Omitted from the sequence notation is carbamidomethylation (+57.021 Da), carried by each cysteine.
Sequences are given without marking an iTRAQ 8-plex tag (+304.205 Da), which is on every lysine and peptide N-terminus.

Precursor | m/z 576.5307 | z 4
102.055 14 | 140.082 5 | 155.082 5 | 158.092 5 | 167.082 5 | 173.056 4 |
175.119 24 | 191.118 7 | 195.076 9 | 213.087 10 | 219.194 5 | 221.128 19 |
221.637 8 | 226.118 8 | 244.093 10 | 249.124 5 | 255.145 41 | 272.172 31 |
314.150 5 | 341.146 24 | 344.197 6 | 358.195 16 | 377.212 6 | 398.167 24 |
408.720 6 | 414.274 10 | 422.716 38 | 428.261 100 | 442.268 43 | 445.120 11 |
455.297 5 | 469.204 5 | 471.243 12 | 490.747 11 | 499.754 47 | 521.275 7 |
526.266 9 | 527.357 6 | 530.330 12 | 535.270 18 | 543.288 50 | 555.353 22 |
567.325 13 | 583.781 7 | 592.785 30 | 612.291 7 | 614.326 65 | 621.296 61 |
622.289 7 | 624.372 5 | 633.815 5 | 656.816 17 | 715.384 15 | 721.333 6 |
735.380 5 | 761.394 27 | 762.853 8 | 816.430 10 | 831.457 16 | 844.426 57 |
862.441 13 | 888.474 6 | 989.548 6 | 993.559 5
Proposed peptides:
* HLCEPGADGAETFADGVPR (confidence 0.99)
Mods: only the fixed ones
Precursor error: -0.8 ppm
Intensity explained: 85%
Precursor neutral mass: 2302.094 Da
Annotation:
y4: 428.261
y6: 614.326
b9++: 621.296
b4: 844.426
y5: 543.288
b6++: 499.754
b1: 442.268
y2-NH3: 255.145
b4++: 422.716
y2: 272.172
b8++: 592.785
y7: 761.394
int. PGAD: 341.146
y1: 175.119
int. PGADG: 398.167
b2: 555.353
int. TF-CO: 221.128
b7++: 535.270
b10++: 656.816
b3++: 358.195
b3: 715.384
immonium E: 102.055
y8: 862.441
b5++: 471.243
b6-H2O++: 490.747
a4: 816.430
int. GAD: 244.093
a1: 414.274
y5-NH3: 526.266
b1++: 221.637
int. PGA: 226.118
b12-H2O++: 762.853
b9-H2O++: 612.291
b8-H2O++: 583.781
a2: 527.357
b11++: 721.333
y1-NH3: 158.092
int. PG: 155.082
int. PGADGA: 469.204
int. TF: 249.124
int. DG: 173.056

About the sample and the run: In terms of species, the sample is from Rattus rattus. Sample conditions: material: INS-1E insulinoma cells; strain: INS-1E. Protease used: trypsin. Fragmentation by HCD; spectra measured on LTQ Orbitrap Velos.